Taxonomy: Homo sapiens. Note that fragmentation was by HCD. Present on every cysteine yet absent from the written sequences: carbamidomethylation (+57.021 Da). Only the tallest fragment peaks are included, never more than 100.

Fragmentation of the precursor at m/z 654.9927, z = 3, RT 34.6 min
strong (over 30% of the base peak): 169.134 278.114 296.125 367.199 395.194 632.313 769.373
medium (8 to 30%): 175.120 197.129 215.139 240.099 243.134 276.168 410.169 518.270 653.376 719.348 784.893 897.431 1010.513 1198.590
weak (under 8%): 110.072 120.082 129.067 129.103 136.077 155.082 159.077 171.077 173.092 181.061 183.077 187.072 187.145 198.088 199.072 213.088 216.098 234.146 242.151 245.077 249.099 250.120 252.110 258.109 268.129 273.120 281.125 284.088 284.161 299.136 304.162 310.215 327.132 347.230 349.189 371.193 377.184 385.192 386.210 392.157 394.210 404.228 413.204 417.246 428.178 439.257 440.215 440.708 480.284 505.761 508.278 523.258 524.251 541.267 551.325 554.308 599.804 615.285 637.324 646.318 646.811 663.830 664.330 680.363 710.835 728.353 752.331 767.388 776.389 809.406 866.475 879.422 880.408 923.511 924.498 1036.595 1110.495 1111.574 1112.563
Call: [-17.0265]-QSPVLEQSTLQHNNQTR - 99%
Modified residues: cyclisation to pyroglutamate on the N-terminus; Elemental formula: C81H131N27O30; Monoisotopic mass: 1961.9555 Da; Cleavages seen: 15 of 16; Protein match: DNA-(apurinic or apyrimidinic site) endonuclease 2 (APEX2, Q9UBZ4); Protein positions: 348-364; Neutral mass: 1961.956 Da; Stretches of unproven order: Q1-S2
Fragment matches: 110.072: imm H; 169.134: internal PV-CO; 171.077: a2; 175.120: y1; 181.061: b2-H2O; 187.145: internal TL-CO; 197.129: internal PV; 198.088: internal QS-H2O; 199.072: b2; 215.139: internal TL; 216.098: internal QS; 240.099: internal EQ-H2O; 242.151: internal LQ; 243.134: internal LE; 252.110: internal HN; 258.109: internal EQ; 268.129: a3; 276.168: y2; 278.114: b3-H2O; 284.161: internal SPV; 296.125: b3; 310.215: internal PVL; 367.199: a4; 371.193: internal LEQ; 377.184: b4-H2O; 385.192: y6++; 395.194: b4; 404.228: y3; 439.257: internal PVLE; 440.215: y7-H2O++; 440.708: y7-NH3++; 480.284: a5; 505.761: y8++; 508.278: b5; 518.270: y4; 599.804: y10++; 615.285: y5-NH3; 632.313: y5; 637.324: b6; 663.830: y11++; 719.348: y12-H2O++; 728.353: y12++; 769.373: y6; 776.389: y13-NH3++; 784.893: y13++; 879.422: y7-H2O; 880.408: y7-NH3; 897.431: y7; 1010.513: y8; 1111.574: y9; 1198.590: y10